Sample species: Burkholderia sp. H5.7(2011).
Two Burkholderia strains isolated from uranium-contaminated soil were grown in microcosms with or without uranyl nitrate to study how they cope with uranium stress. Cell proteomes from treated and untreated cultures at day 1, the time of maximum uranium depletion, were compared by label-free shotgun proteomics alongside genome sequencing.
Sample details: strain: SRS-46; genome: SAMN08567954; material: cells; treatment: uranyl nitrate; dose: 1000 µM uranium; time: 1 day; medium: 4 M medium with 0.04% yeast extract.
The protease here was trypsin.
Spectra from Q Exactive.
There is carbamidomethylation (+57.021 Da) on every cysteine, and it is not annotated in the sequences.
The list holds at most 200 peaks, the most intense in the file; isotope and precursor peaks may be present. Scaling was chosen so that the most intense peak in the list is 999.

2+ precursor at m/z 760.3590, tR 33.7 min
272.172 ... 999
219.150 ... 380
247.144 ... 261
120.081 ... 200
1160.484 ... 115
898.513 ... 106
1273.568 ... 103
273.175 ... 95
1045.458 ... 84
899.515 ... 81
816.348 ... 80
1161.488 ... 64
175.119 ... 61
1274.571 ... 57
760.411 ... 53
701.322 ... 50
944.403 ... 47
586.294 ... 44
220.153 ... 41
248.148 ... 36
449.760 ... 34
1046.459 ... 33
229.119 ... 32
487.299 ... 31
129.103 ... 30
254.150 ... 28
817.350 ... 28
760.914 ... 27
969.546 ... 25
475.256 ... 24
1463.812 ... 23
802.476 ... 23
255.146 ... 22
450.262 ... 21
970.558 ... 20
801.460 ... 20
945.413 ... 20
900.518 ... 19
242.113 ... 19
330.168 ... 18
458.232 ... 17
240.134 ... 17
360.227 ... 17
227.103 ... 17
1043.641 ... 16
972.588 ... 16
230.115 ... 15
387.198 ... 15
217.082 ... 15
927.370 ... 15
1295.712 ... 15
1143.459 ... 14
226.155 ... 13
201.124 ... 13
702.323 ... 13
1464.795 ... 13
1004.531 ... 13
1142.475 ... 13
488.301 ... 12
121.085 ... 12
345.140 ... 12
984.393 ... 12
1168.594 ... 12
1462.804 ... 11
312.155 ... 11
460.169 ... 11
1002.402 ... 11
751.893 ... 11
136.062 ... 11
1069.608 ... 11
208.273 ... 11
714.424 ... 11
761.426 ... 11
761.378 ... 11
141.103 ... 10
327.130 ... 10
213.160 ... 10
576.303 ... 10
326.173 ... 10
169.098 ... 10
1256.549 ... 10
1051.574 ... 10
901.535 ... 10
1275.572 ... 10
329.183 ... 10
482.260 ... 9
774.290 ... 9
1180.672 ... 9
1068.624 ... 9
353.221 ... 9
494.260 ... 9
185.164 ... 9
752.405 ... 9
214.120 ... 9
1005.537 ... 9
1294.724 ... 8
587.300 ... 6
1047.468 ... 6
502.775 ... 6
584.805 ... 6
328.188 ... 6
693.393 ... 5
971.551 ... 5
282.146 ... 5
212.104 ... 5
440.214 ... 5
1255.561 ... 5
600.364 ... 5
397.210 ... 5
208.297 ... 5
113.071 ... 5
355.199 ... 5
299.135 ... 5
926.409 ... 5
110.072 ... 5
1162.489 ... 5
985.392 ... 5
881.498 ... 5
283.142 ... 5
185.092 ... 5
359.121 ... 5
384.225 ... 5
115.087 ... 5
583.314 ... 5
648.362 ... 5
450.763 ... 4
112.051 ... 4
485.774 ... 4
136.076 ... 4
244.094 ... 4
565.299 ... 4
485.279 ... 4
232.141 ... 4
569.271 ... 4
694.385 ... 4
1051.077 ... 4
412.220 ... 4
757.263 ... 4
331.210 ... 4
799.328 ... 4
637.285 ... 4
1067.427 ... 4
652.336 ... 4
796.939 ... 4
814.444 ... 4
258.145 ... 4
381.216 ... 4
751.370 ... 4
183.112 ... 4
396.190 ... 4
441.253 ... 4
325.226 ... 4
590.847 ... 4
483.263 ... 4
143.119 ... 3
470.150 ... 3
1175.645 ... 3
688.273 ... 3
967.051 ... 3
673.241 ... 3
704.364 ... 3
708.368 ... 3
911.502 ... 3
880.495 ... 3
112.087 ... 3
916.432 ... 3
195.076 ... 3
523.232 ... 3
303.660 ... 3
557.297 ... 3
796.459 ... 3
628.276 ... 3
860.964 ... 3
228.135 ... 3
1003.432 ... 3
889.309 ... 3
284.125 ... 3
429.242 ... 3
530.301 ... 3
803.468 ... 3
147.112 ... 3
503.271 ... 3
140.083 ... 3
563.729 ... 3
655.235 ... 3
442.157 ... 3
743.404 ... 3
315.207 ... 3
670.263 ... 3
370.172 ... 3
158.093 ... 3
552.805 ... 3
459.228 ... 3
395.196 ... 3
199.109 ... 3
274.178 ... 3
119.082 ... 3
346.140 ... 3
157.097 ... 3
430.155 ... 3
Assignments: 112.087 (immonium R-NH3), 120.081 (immonium F), 121.085 (immonium F isotope), 158.093 (y1-NH3), 175.119 (y1), 185.164 (int(VL-CO)), 201.124 (int(LD-CO)), 212.104 (int(TQ-H2O)), 213.160 (int(VL)), 217.082 (int(DT)), 219.150 (a2), 220.153 (a2 isotope), 229.119 (int(LD)), 230.115 (int(TQ)), 244.094 (int(QD)), 247.144 (b2), 248.148 (b2 isotope), 255.146 (y2-NH3), 272.172 (y2), 273.175 (y2 isotope), 274.178 (y2 2nd isotope), 284.125 (int(ADP)), 312.155 (int(LDT-H2O)), 327.130 (int(DTQ-H2O)), 328.188 (int(VLD)), 330.168 (int(LDT)), 345.140 (int(DTQ)), 346.140 (int(DTQ) isotope), 359.121 (int(QDD)), 360.227 (b3), 370.172 (y3-NH3), 387.198 (y3), 430.155 (int(DDQA)), 458.232 (y4), 460.169 (int(DTQD)), 475.256 (b4), 523.232 (y9++), 569.271 (y5-NH3), 576.303 (b5), 586.294 (y5), 587.300 (y5 isotope), 628.276 (y11-H2O++), 637.285 (y11++), 701.322 (y6), 702.323 (y6 isotope), 704.364 (b6), 799.328 (y7-NH3), 816.348 (y7), 817.350 (y7 isotope), 944.403 (y8), 945.413 (y8 isotope), 1045.458 (y9), 1046.459 (y9 isotope), 1047.468 (y9 2nd isotope), 1142.475 (y10-H2O), 1143.459 (y10-NH3), 1160.484 (y10), 1161.488 (y10 isotope), 1162.489 (y10 2nd isotope), 1255.561 (y11-H2O), 1256.549 (y11-NH3), 1273.568 (y11), 1274.571 (y11 isotope), 1275.572 (y11 2nd isotope)
Candidates, best first:
1) FVLDTQDDQADPR | 0.99
PTMs: none
Calculated monoisotopic mass: 1518.6951 Da
Precursor error: +5.5 ppm
Matched intensity: 71%
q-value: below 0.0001
Observed mass: 1518.703 Da